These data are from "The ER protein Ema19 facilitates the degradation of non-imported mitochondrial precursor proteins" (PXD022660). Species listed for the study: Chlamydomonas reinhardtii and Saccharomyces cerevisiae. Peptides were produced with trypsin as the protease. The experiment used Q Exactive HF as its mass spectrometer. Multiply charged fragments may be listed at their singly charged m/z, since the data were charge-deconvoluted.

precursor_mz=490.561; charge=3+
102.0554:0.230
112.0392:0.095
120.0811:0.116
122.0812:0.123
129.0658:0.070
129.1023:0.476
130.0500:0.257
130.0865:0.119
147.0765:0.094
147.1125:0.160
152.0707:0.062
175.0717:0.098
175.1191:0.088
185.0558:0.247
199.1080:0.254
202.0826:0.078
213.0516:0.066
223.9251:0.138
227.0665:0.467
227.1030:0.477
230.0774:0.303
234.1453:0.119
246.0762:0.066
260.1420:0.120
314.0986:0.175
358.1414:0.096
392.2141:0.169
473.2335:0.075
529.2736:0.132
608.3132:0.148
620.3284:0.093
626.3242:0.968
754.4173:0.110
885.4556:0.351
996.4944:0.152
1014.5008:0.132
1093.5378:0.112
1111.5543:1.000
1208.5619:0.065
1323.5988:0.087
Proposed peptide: (+42.01)-SDNPEMKPHGTSK
Reliability: 0.99
Next best: none found
Calculated mass: 1468.6616 Da
Bond coverage: 10 of 12
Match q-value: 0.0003
Source protein: Phosphatidate cytidylyltransferase (CDS1, P38221)
Organism: Saccharomyces cerevisiae
Measured neutral mass: 1468.661 Da
Residues the ladder does not order: D2-N3, G10-T11
Peak labels:
- y1, 147.11
- y2, 234.15
- y4, 392.21
- y5, 529.27
- y6, 626.32
- y7, 754.42
- y8, 885.46
- y9, 1014.50
- y10, 1111.55
- b1, 130.05
- y1-H2O, 129.10
- y1-NH3, 130.09
- y6-H2O, 608.31
- y9-H2O, 996.49
- y10-H2O, 1093.54
- y11-NH3, 1208.56
- y12-NH3, 1323.60
- b2-H2O, 227.07
- a1, 102.06
- int PE-CO, 199.11
- int DN-CO, 202.08
- int PE, 227.10
- int DN, 230.08
- int MK, 260.14
- int PEM, 358.14